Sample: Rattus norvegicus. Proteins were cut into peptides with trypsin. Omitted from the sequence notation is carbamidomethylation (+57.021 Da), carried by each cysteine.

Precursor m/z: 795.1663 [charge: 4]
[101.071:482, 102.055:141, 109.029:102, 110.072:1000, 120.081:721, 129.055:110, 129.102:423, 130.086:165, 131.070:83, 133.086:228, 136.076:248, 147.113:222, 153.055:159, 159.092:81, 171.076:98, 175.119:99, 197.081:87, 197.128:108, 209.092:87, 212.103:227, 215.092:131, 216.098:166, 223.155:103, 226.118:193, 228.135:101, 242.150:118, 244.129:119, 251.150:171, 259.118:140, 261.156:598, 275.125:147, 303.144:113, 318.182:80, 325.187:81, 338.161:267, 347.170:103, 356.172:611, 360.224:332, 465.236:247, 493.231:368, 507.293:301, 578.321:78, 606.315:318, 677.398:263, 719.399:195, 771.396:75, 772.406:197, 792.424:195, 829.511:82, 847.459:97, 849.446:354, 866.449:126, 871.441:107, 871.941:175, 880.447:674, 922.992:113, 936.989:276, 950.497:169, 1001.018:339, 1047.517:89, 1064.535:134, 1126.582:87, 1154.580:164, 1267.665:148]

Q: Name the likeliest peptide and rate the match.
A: AFHHLLQTLNRPDSELQLNTGN(+0.98)GLFVNK [99%]

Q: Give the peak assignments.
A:
101.071  Q immonium
102.055  E immonium
110.072  H immonium
120.081  F immonium
129.102  y1-18
130.086  y1-17
147.113  y1
216.098  NT internal
223.155  HL-28 internal
228.135  LN internal
242.150  LQ internal
244.129  y2-17
251.150  HL internal
261.156  y2
275.125  HH internal
318.182  GLF internal
338.161  b3-18
356.172  b3
360.224  y3
465.236  a4
493.231  b4
507.293  y4
578.321  a5
606.315  b5
677.398  y6
719.399  b6
772.406  b13^2
792.424  y7
847.459  b7
849.446  y8
871.441  b15-18^2
871.941  b15-17^2
880.447  b15^2
936.989  b16^2
950.497  y9
1001.018  b17^2
1047.517  y10-17
1064.535  y10

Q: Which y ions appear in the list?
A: y1, y2, y3, y4, y6, y7, y8, y9 and y10.

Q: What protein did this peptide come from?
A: Alpha-1-antiproteinase (Serpina1, P17475), residues 113 to 140; the same sequence is also encoded elsewhere (other genes: 1).

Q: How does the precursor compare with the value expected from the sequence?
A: Against the calculated m/z of 795.1665, the error is -0.2 ppm.